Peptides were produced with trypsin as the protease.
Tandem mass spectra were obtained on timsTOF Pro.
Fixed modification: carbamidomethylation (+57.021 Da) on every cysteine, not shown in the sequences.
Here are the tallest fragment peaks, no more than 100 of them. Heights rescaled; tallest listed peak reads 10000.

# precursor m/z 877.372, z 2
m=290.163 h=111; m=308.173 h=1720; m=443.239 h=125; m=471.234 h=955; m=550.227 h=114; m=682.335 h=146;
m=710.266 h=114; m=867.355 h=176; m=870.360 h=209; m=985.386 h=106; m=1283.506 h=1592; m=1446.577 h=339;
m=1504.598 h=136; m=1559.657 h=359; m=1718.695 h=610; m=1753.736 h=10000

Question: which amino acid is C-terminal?
Lysine, K.

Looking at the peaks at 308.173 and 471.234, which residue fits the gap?
It works out to 163.061, which fits tyrosine (Y) (residue mass 163.063).

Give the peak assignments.
550.23 → y5
710.27 → y6
985.39 → y8
1283.51 → y11
1446.58 → y12
1559.66 → y13
308.17 → b3
471.23 → b4
682.34 → b6
290.16 → b3-H2O
443.24 → a4
1753.74 → precursor

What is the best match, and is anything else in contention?
GHLYPNSFQCGEGCK (99%)

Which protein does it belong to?
Uncharacterized protein LOC113047453 (LOC113047453, A0A6P6JXH1, Carassius auratus), residues 34 to 48.

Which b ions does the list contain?
b3, b4 and b6.

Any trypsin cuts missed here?
No missed sites.